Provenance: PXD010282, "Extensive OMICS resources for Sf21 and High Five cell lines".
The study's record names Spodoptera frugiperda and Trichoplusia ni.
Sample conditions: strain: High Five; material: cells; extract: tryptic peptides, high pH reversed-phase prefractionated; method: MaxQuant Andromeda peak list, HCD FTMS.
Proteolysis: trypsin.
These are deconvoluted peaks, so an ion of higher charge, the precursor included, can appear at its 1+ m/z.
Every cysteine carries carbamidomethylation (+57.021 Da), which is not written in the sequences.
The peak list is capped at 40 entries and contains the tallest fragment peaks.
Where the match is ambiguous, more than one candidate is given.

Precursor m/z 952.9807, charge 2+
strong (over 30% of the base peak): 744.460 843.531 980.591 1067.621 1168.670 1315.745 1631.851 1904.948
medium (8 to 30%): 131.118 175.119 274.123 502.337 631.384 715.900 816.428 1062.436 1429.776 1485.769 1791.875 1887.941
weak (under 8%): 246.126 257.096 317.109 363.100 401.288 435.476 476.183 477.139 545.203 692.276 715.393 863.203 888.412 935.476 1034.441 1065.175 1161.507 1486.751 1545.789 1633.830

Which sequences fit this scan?
LCSDNFTSHVIETLLR
ID confidence: confident
Not ruled out: none found

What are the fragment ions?
175.119 y1, 246.126 a2, 274.123 b2, 317.109 internal SDN, 363.100 internal CSD, 401.288 y3, 476.183 b4, 477.139 internal CSDN, 502.337 y4, 631.384 y5, 715.393 y12^2+, 744.460 y6, 816.428 y14^2+, 843.531 y7, 980.591 y8, 1034.441 a9, 1062.436 b9, 1067.621 y9, 1161.507 b10, 1168.670 y10, 1315.745 y11, 1429.776 y12, 1631.851 y14, 1791.875 y15, 1904.948 p